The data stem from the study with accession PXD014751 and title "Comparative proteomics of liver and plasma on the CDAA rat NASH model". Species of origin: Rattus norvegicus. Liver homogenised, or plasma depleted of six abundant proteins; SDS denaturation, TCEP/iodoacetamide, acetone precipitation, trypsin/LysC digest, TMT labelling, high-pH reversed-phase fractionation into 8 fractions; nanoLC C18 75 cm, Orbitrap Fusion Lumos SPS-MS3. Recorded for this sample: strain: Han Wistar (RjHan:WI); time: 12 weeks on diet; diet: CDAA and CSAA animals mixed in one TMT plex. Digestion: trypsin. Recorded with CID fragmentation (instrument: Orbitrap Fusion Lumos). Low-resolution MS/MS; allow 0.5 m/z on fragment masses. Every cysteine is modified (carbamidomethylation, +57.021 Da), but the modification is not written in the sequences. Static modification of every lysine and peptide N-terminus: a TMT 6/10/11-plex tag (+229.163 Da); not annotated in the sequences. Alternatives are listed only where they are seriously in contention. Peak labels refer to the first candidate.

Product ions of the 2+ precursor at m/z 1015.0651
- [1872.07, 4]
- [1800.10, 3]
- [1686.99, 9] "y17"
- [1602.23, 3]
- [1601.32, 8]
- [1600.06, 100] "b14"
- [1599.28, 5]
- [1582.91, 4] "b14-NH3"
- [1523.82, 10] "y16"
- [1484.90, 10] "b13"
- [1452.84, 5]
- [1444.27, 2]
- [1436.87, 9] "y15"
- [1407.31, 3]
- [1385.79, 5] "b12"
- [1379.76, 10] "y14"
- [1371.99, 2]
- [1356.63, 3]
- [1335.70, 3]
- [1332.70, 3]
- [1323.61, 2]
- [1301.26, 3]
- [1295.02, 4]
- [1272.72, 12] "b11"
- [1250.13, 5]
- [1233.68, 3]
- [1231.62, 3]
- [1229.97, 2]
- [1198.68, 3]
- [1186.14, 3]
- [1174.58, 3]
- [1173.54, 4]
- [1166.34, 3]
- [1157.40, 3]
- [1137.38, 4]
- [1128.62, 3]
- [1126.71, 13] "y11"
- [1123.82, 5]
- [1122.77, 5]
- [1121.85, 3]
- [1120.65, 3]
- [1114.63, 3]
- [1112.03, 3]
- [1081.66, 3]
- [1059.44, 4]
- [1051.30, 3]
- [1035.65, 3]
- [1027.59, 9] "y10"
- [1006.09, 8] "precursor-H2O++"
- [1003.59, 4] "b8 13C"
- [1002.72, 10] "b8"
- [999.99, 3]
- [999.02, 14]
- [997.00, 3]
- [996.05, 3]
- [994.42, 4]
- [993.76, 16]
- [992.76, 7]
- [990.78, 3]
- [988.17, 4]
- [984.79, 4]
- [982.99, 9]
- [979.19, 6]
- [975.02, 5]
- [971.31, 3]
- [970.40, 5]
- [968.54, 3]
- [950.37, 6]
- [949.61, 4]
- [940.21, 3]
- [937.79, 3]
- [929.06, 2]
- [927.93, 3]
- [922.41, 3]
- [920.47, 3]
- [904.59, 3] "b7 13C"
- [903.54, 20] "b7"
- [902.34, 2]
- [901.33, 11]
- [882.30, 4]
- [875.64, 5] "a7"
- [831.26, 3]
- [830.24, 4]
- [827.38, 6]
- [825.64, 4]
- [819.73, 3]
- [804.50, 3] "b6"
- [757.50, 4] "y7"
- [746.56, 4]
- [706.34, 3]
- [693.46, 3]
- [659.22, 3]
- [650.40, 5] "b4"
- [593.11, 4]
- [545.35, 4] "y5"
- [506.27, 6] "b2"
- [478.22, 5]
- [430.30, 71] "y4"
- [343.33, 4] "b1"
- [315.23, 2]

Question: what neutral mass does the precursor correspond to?
2028.116 Da. Working: subtract the proton mass 1.00728 from the m/z, then multiply by 2.

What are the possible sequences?
LYSGPGVVGNVLVDPSAR (99%)

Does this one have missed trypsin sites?
No.

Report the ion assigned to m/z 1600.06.
The ion at m/z 1600.06 is b14, corresponding to the first 14 residues (LYSGPGVVGNVLVD), charge 1+.

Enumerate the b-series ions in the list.
b1, b2, b4, b6, b7, b8, b11, b12, b13 and b14.

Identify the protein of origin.
Mannose-1-phosphate guanylyltransferase catalytic subunit beta (Gmppb, A6I329), residues 244 to 261.